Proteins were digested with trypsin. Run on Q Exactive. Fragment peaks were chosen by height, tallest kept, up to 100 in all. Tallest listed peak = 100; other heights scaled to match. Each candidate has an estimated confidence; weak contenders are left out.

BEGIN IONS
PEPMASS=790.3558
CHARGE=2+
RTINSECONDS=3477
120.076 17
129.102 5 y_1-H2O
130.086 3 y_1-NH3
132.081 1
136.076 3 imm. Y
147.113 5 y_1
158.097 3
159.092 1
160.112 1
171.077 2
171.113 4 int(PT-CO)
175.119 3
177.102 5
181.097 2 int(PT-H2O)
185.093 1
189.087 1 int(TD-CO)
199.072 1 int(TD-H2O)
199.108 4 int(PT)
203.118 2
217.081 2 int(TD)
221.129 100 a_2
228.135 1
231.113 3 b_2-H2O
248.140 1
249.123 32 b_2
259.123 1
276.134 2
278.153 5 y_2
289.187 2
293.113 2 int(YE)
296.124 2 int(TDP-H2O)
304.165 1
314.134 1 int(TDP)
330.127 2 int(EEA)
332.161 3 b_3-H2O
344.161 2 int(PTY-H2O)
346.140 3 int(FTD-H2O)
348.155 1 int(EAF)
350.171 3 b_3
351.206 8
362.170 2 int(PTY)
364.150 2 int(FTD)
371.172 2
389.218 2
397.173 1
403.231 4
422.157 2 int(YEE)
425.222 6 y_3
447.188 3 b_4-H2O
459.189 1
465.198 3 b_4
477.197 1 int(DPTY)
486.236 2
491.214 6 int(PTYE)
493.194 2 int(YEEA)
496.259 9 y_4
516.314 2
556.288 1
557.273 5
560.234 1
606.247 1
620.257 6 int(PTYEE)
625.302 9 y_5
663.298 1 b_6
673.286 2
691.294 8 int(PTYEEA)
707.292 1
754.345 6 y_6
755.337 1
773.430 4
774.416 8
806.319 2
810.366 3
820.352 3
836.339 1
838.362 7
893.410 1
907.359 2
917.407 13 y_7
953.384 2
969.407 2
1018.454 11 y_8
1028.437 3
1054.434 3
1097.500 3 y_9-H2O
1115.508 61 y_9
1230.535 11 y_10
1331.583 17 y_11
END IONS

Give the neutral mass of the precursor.
It is 1578.697 Da, since (m/z − 1.00728) × 2 gives that value.

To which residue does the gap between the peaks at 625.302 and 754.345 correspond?
The residue matching the gap of 129.043 is glutamate (E), residue mass 129.043.

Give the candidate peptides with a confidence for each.
TFTDPTYEEAFMK - firm

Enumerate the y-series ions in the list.
y1, y2, y3, y4, y5, y6, y7, y8, y9, y10 and y11.